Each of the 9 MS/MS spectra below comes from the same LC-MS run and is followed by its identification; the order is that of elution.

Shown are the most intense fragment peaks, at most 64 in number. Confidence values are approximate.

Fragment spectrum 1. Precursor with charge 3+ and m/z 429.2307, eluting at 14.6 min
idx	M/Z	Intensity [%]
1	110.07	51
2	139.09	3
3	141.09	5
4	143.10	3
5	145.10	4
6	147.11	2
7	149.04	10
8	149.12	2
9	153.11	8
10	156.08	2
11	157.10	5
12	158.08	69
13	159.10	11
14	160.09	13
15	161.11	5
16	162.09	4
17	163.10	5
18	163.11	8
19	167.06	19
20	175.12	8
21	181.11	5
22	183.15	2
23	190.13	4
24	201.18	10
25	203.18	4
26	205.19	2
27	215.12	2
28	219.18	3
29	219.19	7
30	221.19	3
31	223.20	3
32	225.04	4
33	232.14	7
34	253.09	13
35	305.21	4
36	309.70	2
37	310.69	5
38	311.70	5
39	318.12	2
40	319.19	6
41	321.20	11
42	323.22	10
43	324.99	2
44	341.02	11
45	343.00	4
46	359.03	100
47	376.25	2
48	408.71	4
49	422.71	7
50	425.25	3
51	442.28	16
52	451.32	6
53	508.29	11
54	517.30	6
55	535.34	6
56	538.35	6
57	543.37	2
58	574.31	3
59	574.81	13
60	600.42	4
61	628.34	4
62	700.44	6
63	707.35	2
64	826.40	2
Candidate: (itraq8)-HDTGEPIGR
Assignment confidence: very strong
Formula: C47[13C]7H88N17[15N]O18
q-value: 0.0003
Neutral mass: 1284.670 Da
Explained peaks: immonium H at 110.07; y1 at 175.12; y2-NH3 at 215.12; y2 at 232.14; b5 2+ at 422.71; y4-NH3 at 425.25; b1 at 442.28; y6 at 628.34; b5-H2O at 826.40

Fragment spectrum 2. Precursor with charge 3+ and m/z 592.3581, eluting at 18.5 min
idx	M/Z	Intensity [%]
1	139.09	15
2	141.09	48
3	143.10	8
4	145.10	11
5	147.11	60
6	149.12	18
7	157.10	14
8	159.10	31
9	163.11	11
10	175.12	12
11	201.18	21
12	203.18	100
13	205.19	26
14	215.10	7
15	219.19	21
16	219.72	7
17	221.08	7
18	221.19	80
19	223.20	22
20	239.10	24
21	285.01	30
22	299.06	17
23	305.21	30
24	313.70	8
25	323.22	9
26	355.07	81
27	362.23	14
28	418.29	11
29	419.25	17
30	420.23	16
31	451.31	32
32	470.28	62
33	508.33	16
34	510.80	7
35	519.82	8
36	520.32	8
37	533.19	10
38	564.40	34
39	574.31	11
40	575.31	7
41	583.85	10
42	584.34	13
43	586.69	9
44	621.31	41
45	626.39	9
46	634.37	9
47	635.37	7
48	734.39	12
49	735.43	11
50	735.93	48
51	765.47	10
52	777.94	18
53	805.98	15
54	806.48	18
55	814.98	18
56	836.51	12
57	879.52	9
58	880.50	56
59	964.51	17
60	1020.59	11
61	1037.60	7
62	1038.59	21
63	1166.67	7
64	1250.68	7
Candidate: (itraq8)-SK(itraq8)DVTQGK(itraq8)
Assignment confidence: strong
Formula: C56[13C]21H135N20[15N]3O23
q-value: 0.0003
Neutral mass: 1774.052 Da
Explained peaks: cleaved tag at 305.21; y1 at 451.31; b3 2+ at 470.28; y2 at 508.33; b4 2+ at 519.82; b4 2+ M+1 at 520.32; precursor-NH3 3+ at 586.69; b6 2+ at 634.37; y5 at 836.51

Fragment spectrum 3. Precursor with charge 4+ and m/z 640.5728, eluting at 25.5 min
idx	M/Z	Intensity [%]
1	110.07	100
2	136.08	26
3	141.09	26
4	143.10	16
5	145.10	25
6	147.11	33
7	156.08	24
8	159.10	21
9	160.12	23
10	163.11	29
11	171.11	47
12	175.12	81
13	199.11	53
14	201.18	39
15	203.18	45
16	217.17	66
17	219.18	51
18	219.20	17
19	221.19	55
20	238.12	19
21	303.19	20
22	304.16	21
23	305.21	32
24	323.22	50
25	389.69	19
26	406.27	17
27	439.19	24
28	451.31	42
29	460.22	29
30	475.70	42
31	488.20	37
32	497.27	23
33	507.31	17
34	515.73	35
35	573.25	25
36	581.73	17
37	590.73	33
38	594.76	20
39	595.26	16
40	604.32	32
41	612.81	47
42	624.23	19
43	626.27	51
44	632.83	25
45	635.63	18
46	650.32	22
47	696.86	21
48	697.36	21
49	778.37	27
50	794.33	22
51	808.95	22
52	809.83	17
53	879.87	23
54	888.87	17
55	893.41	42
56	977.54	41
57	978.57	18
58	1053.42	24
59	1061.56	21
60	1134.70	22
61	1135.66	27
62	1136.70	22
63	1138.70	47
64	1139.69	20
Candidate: (itraq8)-RQQEFVDGQPTYDLHHER
Assignment confidence: strong
Formula: C104[13C]7H167N34[15N]O35
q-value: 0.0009
Neutral mass: 2558.262 Da
Explained peaks: immonium H at 110.07; immonium Y at 136.08; y1 at 175.12; y2 at 304.16; b5 2+ at 497.27; b7 2+ at 604.32; b8 2+ at 632.83; b9 2+ at 696.86; b9 2+ M+1 at 697.36

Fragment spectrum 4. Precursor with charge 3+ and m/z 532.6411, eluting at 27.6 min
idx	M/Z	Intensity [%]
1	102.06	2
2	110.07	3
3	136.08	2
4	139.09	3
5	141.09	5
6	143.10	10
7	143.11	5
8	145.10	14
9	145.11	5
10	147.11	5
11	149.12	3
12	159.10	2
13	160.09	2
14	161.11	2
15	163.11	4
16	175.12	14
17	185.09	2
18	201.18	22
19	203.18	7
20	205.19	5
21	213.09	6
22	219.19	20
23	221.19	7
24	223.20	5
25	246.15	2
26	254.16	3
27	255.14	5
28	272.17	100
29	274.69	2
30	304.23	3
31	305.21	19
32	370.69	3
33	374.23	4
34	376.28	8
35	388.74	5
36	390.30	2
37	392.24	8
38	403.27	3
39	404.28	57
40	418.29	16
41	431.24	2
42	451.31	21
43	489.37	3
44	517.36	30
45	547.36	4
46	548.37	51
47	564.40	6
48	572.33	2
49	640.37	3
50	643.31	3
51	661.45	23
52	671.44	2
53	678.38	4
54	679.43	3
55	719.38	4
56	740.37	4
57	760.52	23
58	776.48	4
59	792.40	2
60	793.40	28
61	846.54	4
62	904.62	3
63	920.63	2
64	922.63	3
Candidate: (itraq8)-SPTETPDLK(itraq8)
Assignment confidence: strong
Formula: C56[13C]14H118N16[15N]2O23
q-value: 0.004
Neutral mass: 1594.901 Da
Explained peaks: immonium E at 102.06; cleaved tag at 305.21; y4 2+ at 388.74; b1 at 392.24; y1 at 451.31; y2 at 564.40; b3-H2O at 572.33; y3 at 679.43; b4 at 719.38; y4 at 776.48

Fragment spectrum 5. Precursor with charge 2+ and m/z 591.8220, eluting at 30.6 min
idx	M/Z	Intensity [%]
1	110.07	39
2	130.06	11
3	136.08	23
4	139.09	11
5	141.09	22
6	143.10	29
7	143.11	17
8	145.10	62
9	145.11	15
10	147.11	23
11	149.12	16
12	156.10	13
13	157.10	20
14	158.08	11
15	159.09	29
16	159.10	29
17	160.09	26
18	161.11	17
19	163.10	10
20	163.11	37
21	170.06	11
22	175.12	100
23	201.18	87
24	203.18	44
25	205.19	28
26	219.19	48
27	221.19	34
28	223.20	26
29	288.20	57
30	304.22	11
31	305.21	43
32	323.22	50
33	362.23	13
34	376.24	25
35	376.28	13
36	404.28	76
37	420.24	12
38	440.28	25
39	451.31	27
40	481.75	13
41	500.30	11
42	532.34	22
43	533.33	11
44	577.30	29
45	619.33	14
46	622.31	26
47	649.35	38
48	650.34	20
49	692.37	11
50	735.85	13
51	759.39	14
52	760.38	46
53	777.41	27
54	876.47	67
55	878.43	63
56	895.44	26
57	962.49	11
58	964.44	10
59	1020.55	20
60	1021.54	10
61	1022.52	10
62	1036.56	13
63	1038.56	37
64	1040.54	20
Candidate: (itraq8)-GEQFEIR
Assignment confidence: strong
Formula: C45[13C]7H83N14[15N]O16
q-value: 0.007
Neutral mass: 1181.629 Da
Explained peaks: y1 at 175.12; y2 at 288.20; b3 at 619.33; y5 at 692.37; b5 at 895.44

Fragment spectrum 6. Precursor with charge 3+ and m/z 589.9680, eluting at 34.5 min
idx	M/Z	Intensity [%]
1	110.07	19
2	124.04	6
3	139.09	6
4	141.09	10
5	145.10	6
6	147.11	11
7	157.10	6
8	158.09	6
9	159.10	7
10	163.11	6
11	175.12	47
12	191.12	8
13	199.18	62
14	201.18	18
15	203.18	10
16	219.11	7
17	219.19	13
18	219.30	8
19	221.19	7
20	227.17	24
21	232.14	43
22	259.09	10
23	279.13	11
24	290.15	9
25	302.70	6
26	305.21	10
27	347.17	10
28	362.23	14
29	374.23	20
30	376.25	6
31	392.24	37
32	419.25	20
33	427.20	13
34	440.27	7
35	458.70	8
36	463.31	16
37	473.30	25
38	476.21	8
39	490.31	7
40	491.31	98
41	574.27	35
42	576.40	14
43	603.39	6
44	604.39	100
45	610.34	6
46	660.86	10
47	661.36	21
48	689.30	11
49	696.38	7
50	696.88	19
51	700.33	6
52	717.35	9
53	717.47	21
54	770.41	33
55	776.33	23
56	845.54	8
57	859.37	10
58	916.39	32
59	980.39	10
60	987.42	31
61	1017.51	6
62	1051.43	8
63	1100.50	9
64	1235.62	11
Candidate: (itraq8)-SVILAGM(ox)SDFHDR
Assignment confidence: very strong
Formula: C69[13C]7H122N21[15N]O24S
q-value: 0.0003
Neutral mass: 1766.882 Da
Explained peaks: immonium H at 110.07; y1-NH3 at 158.09; y1 at 175.12; int(IL-CO) at 199.18; int(IL) at 227.17; y2 at 290.15; b1 at 392.24; y3 at 427.20; a2 at 463.31; b2-H2O at 473.30; b2 at 491.31; y4 at 574.27; a3 at 576.40; b3 at 604.39; y5 at 689.30; b4 at 717.47; y6 at 776.33; b6 at 845.54; y7-CH4SO at 859.37; y8-CH4SO at 916.39; y8 at 980.39; y9-CH4SO at 987.42; y9 at 1051.43; y10-CH4SO at 1100.50

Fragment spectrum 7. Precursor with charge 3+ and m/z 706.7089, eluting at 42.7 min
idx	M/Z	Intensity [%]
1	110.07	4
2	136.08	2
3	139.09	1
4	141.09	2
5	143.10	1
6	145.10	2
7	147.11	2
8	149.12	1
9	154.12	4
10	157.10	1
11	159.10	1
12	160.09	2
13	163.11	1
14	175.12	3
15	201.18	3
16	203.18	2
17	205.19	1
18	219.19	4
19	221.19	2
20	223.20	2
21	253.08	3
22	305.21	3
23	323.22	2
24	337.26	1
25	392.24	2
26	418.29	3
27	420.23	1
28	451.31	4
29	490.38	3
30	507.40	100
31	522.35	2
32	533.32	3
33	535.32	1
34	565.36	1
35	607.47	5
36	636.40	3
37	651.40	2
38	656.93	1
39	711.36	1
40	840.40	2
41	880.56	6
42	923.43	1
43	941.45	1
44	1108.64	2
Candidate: (itraq8)-SDGFETLEGNIEAK(itraq8)
Assignment confidence: strong
Formula: C78[13C]14H148N22[15N]2O32
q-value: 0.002
Neutral mass: 2117.105 Da
Explained peaks: b1 at 392.24; y1 at 451.31; y2 at 522.35; y3 at 651.40; b4 at 711.36; b5 at 840.40; b6-H2O at 923.43; b6 at 941.45

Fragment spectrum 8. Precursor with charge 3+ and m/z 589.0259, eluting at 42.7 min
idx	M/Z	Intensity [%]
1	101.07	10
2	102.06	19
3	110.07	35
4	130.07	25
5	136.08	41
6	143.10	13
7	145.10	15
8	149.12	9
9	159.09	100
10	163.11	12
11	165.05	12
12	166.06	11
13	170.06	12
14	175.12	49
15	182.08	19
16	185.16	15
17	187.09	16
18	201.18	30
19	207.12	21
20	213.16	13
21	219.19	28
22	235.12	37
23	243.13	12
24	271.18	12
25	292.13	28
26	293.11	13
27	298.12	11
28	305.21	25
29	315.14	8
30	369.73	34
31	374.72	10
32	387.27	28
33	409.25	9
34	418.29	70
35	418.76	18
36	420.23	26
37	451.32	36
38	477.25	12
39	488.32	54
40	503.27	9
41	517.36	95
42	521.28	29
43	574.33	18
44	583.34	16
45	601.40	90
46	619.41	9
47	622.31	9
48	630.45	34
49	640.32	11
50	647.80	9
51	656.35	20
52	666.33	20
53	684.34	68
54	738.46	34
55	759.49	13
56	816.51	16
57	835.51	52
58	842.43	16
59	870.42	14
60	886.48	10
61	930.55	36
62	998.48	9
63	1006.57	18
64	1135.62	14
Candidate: (itraq8)-LVIEGNPHLTVLR
Assignment confidence: very strong
Formula: C73[13C]7H137N22[15N]O21
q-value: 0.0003
Neutral mass: 1764.056 Da
Explained peaks: immonium E at 102.06; immonium H at 110.07; y1 at 175.12; int(VI-CO) at 185.16; int(PH-CO) at 207.12; int(VI) at 213.16; int(PH) at 235.12; int(IE) at 243.13; y2-NH3 at 271.18; cleaved tag at 305.21; y6 2+ at 369.73; y3 at 387.27; y7-H2O 2+ at 409.25; b1 at 418.29; y4 at 488.32; b2 at 517.36; b8-NH3 2+ at 574.33; precursor-NH3 3+ at 583.34; y5 at 601.40; b3 at 630.45; y6 at 738.46; b4 at 759.49; b5 at 816.51; y7 at 835.51; b6 at 930.55; y9 at 1006.57; y10 at 1135.62

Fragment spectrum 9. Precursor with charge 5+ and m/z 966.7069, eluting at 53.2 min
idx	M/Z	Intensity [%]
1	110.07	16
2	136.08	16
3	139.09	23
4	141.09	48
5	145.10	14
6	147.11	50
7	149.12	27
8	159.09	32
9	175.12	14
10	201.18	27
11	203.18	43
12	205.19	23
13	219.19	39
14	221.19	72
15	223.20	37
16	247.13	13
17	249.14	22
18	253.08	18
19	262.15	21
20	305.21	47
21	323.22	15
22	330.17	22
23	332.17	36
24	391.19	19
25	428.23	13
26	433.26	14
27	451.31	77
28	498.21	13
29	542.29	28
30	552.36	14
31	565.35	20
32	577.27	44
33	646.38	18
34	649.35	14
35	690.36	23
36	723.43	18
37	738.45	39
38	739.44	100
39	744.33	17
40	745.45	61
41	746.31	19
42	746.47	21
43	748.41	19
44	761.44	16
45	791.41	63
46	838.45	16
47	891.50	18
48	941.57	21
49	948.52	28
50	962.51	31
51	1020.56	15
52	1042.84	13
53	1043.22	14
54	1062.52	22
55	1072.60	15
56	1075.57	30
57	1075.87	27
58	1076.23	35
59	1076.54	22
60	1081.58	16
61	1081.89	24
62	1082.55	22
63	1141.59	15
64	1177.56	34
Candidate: (itraq8)-ETNVWEGEQNK(itraq8)PEFVALNPQHSVPTLVDGDVTLWESR
Assignment confidence: strong
Formula: C201[13C]14H330N56[15N]2O68
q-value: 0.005
Neutral mass: 4828.498 Da
Explained peaks: immonium H at 110.07; immonium W at 159.09; y1 at 175.12; y2 at 262.15; y3 at 391.19; y4 at 577.27; b3 at 649.35; y5 at 690.36; b4 at 748.41; y6 at 791.41; b11 2+ at 962.51; y9 at 1062.52; y10 at 1177.56

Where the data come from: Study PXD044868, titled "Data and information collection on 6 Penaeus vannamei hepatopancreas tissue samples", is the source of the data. Sample: Penaeus vannamei. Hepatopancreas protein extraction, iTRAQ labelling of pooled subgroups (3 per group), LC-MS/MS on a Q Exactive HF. Experimental condition: material: hepatopancreas; treatment: white spot syndrome virus infection; time: 12 h post infection. The proteins underwent trypsin digestion. Mass spectrometer used: Q Exactive HF.